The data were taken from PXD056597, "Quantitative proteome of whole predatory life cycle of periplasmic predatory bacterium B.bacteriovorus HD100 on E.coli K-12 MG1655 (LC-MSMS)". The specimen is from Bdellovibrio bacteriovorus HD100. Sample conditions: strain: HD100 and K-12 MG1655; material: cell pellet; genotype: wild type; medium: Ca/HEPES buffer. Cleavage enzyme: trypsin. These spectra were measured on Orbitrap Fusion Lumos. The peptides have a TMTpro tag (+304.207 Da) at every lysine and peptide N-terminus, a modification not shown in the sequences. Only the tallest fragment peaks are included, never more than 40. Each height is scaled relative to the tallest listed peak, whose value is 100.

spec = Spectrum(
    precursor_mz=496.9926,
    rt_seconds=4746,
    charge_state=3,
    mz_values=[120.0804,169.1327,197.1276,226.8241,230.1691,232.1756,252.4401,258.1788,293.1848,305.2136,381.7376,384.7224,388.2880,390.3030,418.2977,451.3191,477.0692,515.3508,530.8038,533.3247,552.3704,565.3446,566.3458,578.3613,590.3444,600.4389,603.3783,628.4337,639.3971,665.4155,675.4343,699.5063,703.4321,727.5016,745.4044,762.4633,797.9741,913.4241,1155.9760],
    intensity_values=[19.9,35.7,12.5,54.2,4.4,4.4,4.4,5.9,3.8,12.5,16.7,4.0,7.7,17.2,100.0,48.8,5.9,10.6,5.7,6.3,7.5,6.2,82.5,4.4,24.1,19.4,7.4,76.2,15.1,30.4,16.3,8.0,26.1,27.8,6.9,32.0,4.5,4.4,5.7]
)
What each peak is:
451.3191,y1
566.3458,y2
665.4155,y3
762.4633,y4
381.7376,y4^2+
418.2977,b1
515.3508,b2
628.4337,b3
727.5016,b4
390.3030,a1
600.4389,a3
699.5063,a4
169.1327,int VP-28
197.1276,int VP
305.2136,intact tag
Top candidate: LPLVPVDK 99%
Modifications: only the fixed ones
Chemical formula: C58[13C]14H123N11[15N]4O17
Precursor mass error: -0.9 ppm
Explained intensity: 68%
Backbone bonds with an ion: 7 of 7
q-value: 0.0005
Protein: Putative dehydrogenase (Bd3161, Q6MIJ5)
Protein's organism: Bdellovibrio bacteriovorus